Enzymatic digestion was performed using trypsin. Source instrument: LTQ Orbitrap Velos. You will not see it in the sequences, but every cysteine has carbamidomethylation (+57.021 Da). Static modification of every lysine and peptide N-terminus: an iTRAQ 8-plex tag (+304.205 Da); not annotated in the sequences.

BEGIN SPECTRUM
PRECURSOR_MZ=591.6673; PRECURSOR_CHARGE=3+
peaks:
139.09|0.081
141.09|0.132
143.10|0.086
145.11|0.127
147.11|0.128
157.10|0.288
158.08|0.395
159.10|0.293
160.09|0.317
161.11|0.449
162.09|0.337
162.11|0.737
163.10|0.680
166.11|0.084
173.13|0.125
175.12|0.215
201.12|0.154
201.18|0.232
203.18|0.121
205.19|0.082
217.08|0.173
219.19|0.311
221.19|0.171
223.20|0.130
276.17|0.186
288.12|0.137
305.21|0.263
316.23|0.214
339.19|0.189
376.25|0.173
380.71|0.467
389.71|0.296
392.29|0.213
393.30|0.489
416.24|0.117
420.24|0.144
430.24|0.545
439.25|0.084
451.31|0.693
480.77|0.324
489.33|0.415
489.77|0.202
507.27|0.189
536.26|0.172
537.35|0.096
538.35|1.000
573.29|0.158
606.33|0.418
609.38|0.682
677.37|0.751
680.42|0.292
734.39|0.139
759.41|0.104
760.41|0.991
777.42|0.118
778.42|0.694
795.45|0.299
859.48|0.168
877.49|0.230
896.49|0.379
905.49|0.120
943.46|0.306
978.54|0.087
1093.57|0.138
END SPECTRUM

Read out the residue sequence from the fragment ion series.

Precursor (3+) at m/z 591.6673: neutral mass 1771.980 Da.

We read the y series from the C-terminus, starting from water plus a proton (19.018):
y1 451.31: +432.29 = K(+304.21)
y2 538.35: +87.04 = S
y3 609.38: +71.03 = A
y4 680.42: +71.04 = A
y5 795.45: +115.03 = D
y6 896.49: +101.04 = T
Taking the last y ion from MH+ leaves 876.50 = unidentified residues

b series | from N-terminus | start H+ (1.007):
b1 420.24: +419.23 = D with the terminal +304.21
b2 507.27: +87.03 = S
b3 606.33: +99.06 = V
b4 677.37: +71.04 = A
b5 778.42: +101.05 = T
b6 877.49: +99.07 = V
b7 978.54: +101.05 = T
b8 1093.57: +115.03 = D

Peptide match DSVATVTDAASK; calc. mass 1771.978 Da.

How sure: high
Peaks accounted for: 538.35 y2; 760.41 b5-H2O; 677.37 b4; 778.42 b5; 451.31 y1; 609.38 y3; 606.33 b3; 896.49 y6; 795.45 y5; 389.71 y5-NH3(2+); 680.42 y4; 305.21 intact tag; 877.49 b6; 489.77 y7-NH3(2+); 507.27 b2; 217.08 internal-TD; 859.48 b6-H2O; 201.12 internal-TV; 420.24 b1; 1093.57 b8; 288.12 internal-TDA; 173.13 internal-TV-CO; 978.54 b7